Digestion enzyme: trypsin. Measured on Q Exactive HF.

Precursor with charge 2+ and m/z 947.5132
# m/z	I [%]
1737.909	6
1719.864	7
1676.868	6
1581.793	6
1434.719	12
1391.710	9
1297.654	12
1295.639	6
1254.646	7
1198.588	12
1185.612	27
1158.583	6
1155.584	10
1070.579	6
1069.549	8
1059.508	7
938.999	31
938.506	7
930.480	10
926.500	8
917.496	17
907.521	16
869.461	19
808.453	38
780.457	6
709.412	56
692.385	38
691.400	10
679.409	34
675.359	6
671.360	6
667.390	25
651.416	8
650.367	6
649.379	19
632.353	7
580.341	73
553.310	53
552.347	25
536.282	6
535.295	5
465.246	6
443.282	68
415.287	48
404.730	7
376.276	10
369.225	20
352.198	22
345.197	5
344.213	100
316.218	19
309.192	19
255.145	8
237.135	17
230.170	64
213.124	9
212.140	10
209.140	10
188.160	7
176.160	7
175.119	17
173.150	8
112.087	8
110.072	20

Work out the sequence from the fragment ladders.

The precursor sits at m/z 947.5132 with charge 2+, so the neutral mass is 1893.012 Da.

From a start of water plus a proton (19.018), the y ions read from the C-terminal end:
y1 175.119: +156.101 = R
y3 369.225: +194.106 = maybe P + P
y5 553.310: +184.085 = possibly P + S
y6 709.412: +156.102 = R
Interval from the last y ion to the full peptide (MH+): 1184.61 = a gap (residues unknown)

b ladder from the N-terminus, baseline proton = 1.007:
b1 344.213: +343.206 = N with the terminal +229.16
b2 443.282: +99.069 = V
b3 580.341: +137.059 = H
b4 679.409: +99.068 = V
b5 808.453: +129.044 = E
b6 907.521: +99.068 = V
b7 1070.579: +163.058 = Y
b8 1185.612: +115.033 = D

That gives [+229.1629]-NVHVEVYDR<gap 184.085><gap 194.106>R; these steps do not settle the rest.

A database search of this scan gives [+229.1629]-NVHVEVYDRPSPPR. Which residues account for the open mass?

- PS: calculated 184.085, observed 184.085
- PP: calculated 194.106, observed 194.106
The peptide's calculated mass is 1893.006 Da.

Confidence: 99%
Identified fragments: {"175.119": "y1", "369.225": "y3", "553.310": "y5", "709.412": "y6", "344.213": "b1", "443.282": "b2", "580.341": "b3", "679.409": "b4", "808.453": "b5", "907.521": "b6", "1070.579": "b7", "1185.612": "b8", "671.360": "b9^2", "255.145": "y2-17", "352.198": "y3-17", "535.295": "y5-18", "536.282": "y5-17", "691.400": "y6-18", "692.385": "y6-17", "1069.549": "y9-17", "1198.588": "y10-17", "1297.654": "y11-17", "1434.719": "y12-17", "316.218": "a1", "415.287": "a2", "552.347": "a3", "651.416": "a4", "780.457": "a5", "938.506": "p-18^2", "938.999": "p-17^2", "209.140": "int(VH-28)", "237.135": "int(VH)", "465.246": "int(VHVE)", "110.072": "imm. H", "112.087": "imm. R-17", "230.170": "cleaved tag"}